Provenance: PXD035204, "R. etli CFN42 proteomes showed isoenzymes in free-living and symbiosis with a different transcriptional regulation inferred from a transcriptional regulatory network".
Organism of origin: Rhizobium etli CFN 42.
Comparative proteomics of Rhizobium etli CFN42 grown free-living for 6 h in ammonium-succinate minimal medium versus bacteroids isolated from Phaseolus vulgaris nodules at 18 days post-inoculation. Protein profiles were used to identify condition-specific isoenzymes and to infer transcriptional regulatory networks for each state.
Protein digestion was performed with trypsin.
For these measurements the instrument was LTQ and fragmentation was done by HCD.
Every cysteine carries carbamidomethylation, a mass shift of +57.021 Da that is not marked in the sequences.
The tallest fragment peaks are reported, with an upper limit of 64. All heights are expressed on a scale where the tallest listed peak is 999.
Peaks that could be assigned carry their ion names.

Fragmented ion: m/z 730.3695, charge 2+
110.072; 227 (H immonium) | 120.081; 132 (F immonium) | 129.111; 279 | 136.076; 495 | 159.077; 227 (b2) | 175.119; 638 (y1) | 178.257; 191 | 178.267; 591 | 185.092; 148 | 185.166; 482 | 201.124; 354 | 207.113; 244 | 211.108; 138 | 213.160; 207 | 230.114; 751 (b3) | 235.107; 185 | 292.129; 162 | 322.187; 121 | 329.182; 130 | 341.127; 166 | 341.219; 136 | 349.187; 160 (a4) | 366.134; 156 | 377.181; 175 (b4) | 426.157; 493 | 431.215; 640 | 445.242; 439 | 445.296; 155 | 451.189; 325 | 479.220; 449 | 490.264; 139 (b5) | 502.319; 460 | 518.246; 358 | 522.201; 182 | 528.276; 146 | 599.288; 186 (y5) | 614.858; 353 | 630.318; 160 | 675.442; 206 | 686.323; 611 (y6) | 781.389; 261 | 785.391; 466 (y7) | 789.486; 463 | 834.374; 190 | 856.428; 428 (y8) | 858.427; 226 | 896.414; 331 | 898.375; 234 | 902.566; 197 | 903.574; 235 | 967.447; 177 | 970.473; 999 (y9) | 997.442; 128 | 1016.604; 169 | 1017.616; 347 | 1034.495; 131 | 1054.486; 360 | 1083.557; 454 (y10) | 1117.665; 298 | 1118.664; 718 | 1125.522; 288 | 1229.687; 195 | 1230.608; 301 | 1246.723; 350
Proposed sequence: SAAFLNAVSGTHER [0.99]
PTMs: none | Monoisotopic mass: 1458.7215 Da | Explained intensity: 28% | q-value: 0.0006 | From protein: Hypothetical conserved protein (RHE_CH02340, Q2K7R6) | Taxon: Rhizobium etli | Neutral mass: 1458.724 Da | Stretches of unproven order: S1-A2, G10-E13
Probably co-isolated: VAYASADGAYSVER [z=2] - y7 781.389, y8 896.414, y9 967.447, y10 1054.486, y11 1125.522